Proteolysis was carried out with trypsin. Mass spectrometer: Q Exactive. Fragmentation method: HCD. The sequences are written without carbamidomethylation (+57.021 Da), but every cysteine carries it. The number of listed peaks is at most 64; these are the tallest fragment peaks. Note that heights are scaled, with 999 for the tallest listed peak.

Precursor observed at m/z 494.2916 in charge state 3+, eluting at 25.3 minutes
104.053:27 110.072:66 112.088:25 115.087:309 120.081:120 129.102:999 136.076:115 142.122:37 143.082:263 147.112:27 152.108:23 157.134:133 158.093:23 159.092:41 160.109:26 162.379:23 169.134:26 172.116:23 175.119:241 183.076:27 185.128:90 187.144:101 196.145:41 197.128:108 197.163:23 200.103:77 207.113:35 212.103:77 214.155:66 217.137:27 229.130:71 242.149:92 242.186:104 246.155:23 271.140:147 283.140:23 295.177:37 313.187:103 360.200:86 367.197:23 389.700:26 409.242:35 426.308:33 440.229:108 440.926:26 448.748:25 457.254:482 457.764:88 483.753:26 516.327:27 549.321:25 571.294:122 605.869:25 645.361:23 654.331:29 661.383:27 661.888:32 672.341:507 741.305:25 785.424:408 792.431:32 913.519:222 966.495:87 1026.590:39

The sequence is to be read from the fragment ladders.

With m/z 494.2916 and charge 3+, the precursor has a neutral mass of 1479.853 Da.

In the y series, reading runs from the C-terminus and begins at water plus a proton (19.018):
y1 175.119: +156.101 = R
y2 246.155: +71.036 = A
y3 360.200: +114.045 = N
y4 457.254: +97.054 = P
y5 571.294: +114.040 = N
y6 672.341: +101.047 = T
y7 785.424: +113.083 = L/I
y8 913.519: +128.095 = K
From the last y ion to the whole peptide (MH+): 567.34 = an unresolved gap

b ladder, read from the N-terminal end, beginning with a proton (1.007):
b2 143.082: +142.075 = tentatively A + A
b3 271.140: +128.058 = Q

The complement of y 913.519 lies 297.21 from b 271.140: an unresolved gap

The steps fix {142.075}Q{297.21}KLTNPNAR, where a mass stands for residues that they leave open. I and L are not distinguished.

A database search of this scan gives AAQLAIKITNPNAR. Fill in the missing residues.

Gap 142.075 -> AA (142.074)
Gap 297.21 -> LAI (297.205)
Whole peptide: calculated 1479.852 Da, measured 1479.853.

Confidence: 0.99
Ions assigned:
m/z 112.088: Imm-R-NH3
m/z 115.087: a2
m/z 143.082: b2
m/z 157.134: internal LA-CO
m/z 158.093: y1-NH3
m/z 175.119: y1
m/z 185.128: internal LA
m/z 200.103: internal AQ
m/z 212.103: internal NP
m/z 214.155: internal QL-CO
m/z 229.130: y4++
m/z 242.149: internal QL
m/z 242.186: internal IK
m/z 246.155: y2
m/z 271.140: b3
m/z 283.140: internal PNA
m/z 313.187: internal AQL
m/z 360.200: y3
m/z 367.197: b4-NH3
m/z 426.308: internal LAIK
m/z 440.229: y4-NH3
m/z 448.748: y8-NH3++
m/z 457.254: y4
m/z 549.321: y10++
m/z 571.294: y5
m/z 605.869: y11++
m/z 645.361: b13-NH3++
m/z 654.331: y6-H2O
m/z 661.383: y12-NH3++
m/z 661.888: y12-NH3++ isotope
m/z 672.341: y6
m/z 785.424: y7
m/z 913.519: y8